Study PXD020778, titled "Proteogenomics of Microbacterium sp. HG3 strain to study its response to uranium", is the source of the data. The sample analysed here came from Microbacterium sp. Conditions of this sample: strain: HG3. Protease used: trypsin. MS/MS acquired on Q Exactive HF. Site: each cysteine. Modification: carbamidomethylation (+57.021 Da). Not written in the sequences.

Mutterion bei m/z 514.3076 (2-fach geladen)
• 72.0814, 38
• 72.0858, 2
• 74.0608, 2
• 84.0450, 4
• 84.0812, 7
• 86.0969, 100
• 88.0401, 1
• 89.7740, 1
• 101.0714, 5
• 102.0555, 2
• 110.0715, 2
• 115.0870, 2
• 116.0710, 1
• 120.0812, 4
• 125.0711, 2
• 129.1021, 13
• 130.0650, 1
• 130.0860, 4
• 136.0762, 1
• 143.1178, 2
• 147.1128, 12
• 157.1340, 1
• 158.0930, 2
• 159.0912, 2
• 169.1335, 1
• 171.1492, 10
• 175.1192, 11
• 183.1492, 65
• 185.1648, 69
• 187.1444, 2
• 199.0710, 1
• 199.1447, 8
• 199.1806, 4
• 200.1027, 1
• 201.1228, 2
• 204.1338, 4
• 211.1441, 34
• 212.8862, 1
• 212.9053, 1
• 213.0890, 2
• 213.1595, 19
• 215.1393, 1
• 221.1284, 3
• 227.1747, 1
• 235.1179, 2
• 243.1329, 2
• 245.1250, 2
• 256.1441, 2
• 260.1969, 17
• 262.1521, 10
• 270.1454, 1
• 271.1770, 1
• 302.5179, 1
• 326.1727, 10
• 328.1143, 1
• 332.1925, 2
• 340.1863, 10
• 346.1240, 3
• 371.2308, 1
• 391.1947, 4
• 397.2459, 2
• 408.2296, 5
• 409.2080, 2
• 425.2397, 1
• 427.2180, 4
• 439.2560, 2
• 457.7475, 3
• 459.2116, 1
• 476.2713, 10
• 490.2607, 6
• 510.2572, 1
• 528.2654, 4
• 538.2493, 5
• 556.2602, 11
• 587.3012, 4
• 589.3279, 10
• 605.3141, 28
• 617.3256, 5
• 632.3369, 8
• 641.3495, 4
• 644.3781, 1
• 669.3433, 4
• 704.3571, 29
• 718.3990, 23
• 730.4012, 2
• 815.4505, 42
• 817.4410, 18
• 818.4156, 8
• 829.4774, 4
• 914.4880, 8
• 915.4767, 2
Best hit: LVPLESELK
Estimated confidence: confident, 99%
Chemical formula: C47H82N10O15; Calculated monoisotopic mass: 1026.5961 Da; Mass error: +4.4 ppm; Intensity explained: 69%
Marked peaks: 72.08: Imm-V; 84.05: Imm-E-H2O; 84.08: Imm-K-NH3; 86.10: Imm-L/I; 102.06: Imm-E; 129.10: y1-H2O; 130.09: y1-NH3; 147.11: y1; 183.15: int(PL-CO); 185.16: a2; 211.14: int(PL); 213.16: b2; 215.14: int(LE-CO); 243.13: int(LE); 260.20: y2; 328.11: int(ESE-H2O); 340.19: int(PLE); 346.12: int(ESE); 371.23: y3-H2O; 408.23: y7 2+; 427.22: int(PLES); 439.26: int(VPLE); 459.21: int(LESE); 476.27: y4; 556.26: int(PLESE); 587.30: y5-H2O; 605.31: y5; 669.34: int(PLESEL); 718.40: y6; 815.45: y7